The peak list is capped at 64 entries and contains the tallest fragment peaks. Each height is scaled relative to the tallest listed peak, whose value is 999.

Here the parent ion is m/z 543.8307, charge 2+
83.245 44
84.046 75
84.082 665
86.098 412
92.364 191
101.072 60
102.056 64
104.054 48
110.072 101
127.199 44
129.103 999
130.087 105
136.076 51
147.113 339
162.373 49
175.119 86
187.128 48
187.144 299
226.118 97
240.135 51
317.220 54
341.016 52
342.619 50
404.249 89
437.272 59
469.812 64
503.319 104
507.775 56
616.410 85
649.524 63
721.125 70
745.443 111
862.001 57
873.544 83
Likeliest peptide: VNKEIVSGLK (prob. 0.99)
Theoretical neutral mass: 1085.6445 Da
Mass error: +2.2 ppm
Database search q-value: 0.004
Measured neutral mass: 1085.647 Da
Labelled peaks: 129.10: y1-H2O+; 84.08: immonium K-NH3; 86.10: immonium L/I; 147.11: y1+; 745.44: y7+; 130.09: y1-NH3+; 503.32: y5+; 404.25: y4+; 616.41: y6+; 873.54: y8+; 84.05: immonium E-H2O; 102.06: immonium E; 437.27: y8++; 317.22: y3+

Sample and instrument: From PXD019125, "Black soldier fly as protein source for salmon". The sample analysed here came from Salmo salar. Experimental condition: material: skin mucus; time: 7 weeks of feeding. Peptides were generated by digestion with trypsin. Fragmentation was carried out by HCD, with Q Exactive as the instrument.